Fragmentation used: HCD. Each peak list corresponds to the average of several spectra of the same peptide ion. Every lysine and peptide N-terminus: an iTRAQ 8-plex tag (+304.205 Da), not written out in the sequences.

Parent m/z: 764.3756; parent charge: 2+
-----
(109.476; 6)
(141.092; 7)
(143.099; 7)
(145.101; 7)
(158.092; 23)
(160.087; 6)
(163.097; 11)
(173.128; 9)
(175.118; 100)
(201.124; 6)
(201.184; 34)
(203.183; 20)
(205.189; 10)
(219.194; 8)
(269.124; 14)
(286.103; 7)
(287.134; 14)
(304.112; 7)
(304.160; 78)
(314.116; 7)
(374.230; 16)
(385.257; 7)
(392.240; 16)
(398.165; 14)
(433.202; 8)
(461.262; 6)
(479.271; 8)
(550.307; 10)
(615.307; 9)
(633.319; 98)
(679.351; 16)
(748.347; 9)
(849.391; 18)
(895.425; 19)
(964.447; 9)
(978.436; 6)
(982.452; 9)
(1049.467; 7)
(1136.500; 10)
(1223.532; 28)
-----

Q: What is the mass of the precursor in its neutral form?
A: Taking the proton mass 1.00728 off the m/z and then multiplying by 2 gives 1526.737 Da.

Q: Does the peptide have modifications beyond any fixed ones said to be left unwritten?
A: No, none to report.

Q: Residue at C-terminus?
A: That is arginine (R).

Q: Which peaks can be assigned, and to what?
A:
y1+ +R 175.118
y2+ +E 304.160
y3+ +E 433.202
y5+ +SI 633.319
y6+ +D 748.347
y7+ +T 849.391
y8+ +E 978.436
y9+ +A 1049.467
y10+ +S 1136.500
b1+ +S 392.240
b2+ +S 479.271
b3+ +A 550.307
b4+ +E 679.351
b6+ +TD 895.425
b7+ +S 982.452
y1-NH3+ 158.092
y2-NH3+ 287.134
y5-H2O+ 615.307
b2-H2O+ 461.262
b7-H2O+ 964.447
int SI-CO 173.128
int SI 201.124
int TDS-H2O 286.103
int TDS 304.112

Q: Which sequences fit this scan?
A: SSAETDSIEER, high

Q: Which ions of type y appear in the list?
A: y1, y2, y3, y5, y6, y7, y8, y9 and y10.

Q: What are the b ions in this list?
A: b1, b2, b3, b4, b6 and b7.

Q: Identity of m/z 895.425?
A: That's b6+ at m/z 895.425, in other words the first 6 residues (SSAETD), charge 1+.

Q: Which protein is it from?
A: Alpha-amylase 3, chloroplastic (AMY3, Q94A41), residues 246 to 256.